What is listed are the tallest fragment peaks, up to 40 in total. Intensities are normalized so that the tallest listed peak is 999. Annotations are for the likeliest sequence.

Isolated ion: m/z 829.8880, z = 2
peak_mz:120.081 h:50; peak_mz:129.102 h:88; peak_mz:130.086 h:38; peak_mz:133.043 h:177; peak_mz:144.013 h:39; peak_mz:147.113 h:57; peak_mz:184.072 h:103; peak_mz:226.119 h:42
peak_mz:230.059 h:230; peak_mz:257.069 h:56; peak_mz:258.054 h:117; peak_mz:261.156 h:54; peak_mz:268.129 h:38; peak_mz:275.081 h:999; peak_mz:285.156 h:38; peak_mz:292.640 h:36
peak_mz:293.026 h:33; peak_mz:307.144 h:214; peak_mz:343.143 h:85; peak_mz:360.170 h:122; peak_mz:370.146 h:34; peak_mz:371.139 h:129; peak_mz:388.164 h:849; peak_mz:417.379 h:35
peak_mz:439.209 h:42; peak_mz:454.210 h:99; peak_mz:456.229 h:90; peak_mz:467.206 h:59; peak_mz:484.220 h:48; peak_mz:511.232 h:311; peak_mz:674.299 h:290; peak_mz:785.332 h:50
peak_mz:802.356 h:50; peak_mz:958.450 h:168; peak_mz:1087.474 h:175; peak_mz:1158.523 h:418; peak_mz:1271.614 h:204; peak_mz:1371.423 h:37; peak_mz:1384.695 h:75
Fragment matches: 147.113 is y1, 307.144 is y2, 454.210 is y3, 511.232 is y4, 674.299 is y5, 802.356 is y6, 958.450 is y7, 1087.474 is y8, 1158.523 is y9, 1271.614 is y10, 1384.695 is y11, 275.081 is b2, 388.164 is b3, 129.102 is y1-18, 130.086 is y1-17, 785.332 is y6-17, 257.069 is b2-18, 258.054 is b2-17, 371.139 is b3-17, 484.220 is b4-17, 133.043 is a1, 360.170 is a3, 285.156 is int. K(+27.99)Q, 120.081 is imm(F)
Sequence: C(+57.02)NLLAEK(+27.99)QYGFC(+57.02)K
Reliability: 90%
Other possibilities: -
PTMs: carbamidomethylation on C1, formylation on K7 and carbamidomethylation on C12
Formula: C72H111N19O22S2
Theoretical neutral mass: 1657.7592 Da
Matched intensity: 83%
Bonds covered: 11 of 12
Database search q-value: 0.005
Organism: Bos taurus
Observed mass: 1657.761 Da
Order not shown by the fragments: C1-N2

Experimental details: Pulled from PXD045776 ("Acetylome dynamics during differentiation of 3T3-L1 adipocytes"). Sample: Mus musculus. Sample details: strain: 3T3-L1; material: differentiating adipocyte cells; extract: acetyl-lysine peptide immunoaffinity enrichment. Cleaved with trypsin. The mass spectrometer was Q Exactive HF.